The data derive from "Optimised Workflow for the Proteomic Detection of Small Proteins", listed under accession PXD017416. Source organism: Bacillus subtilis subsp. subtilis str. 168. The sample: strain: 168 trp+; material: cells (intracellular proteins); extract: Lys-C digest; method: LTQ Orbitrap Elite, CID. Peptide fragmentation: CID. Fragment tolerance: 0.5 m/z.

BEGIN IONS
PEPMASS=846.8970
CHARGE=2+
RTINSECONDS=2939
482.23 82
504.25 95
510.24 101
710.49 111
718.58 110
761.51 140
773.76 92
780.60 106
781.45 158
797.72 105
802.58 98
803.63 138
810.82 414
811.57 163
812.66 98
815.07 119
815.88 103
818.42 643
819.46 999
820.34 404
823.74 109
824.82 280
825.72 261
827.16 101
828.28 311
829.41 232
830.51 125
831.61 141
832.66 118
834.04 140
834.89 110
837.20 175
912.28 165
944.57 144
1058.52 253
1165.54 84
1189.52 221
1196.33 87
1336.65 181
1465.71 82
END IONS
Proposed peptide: (cam)-IGEFMNYATVESFK - moderate, 70% / IGE(cam)FMNYATVESFK - very low, 15% / another sequence or form - very low, 15%
Too few site-determining ions to place the modification firmly.
Protein: Post-transcriptional regulator ComN (comN, O32049); Position in protein: 66-79; Species: Bacillus subtilis; Precursor neutral mass: 1691.779 Da
Peaks accounted for for the first candidate:
- 504.25: b4
- 510.24: y4
- 710.49: y6
- 781.45: y7
- 912.28: b7
- 944.57: y8
- 1058.52: y9
- 1165.54: b10-H2O
- 1189.52: y10
- 1336.65: y11
- 1465.71: y12